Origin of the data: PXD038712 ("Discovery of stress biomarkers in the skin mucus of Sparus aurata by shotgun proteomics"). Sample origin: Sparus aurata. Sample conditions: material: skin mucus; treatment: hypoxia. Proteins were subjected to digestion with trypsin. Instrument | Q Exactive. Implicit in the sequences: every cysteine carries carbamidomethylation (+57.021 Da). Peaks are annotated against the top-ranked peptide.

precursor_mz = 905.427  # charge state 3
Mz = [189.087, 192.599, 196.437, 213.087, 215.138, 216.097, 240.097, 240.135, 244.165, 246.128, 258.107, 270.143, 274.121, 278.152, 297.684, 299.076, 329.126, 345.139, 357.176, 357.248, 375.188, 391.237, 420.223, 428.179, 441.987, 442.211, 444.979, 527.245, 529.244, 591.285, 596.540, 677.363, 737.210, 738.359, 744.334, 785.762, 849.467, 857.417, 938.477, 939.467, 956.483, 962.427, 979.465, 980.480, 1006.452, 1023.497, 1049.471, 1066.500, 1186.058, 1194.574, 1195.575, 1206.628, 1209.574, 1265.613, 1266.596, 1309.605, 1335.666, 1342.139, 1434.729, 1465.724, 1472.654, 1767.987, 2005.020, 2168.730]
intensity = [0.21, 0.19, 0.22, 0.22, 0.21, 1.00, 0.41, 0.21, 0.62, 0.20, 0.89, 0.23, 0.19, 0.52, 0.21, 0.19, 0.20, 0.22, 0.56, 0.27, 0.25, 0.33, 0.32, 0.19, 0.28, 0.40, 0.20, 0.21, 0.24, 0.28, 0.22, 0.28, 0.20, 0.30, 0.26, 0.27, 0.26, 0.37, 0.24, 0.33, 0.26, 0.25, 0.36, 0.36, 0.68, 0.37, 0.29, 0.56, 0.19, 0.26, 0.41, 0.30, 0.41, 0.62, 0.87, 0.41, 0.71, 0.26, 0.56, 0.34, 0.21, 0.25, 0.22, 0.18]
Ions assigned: 278.152 y2 | 391.237 y3 | 677.363 y5 | 979.465 y8 | 1066.500 y9 | 1309.605 y11 | 1472.654 y12 | 215.138 b2 | 744.334 b7 | 857.417 b8 | 956.483 b9 | 1049.471 y9-NH3 | 938.477 b9-H2O | 939.467 b9-NH3 | 329.126 int(PCA) | 442.211 int(PCAL)
Proposed sequence: LTNSPCALVASQYGWSGNMER(cit)IMK (confidence 0.40)
Neutral mass: 2713.259 Da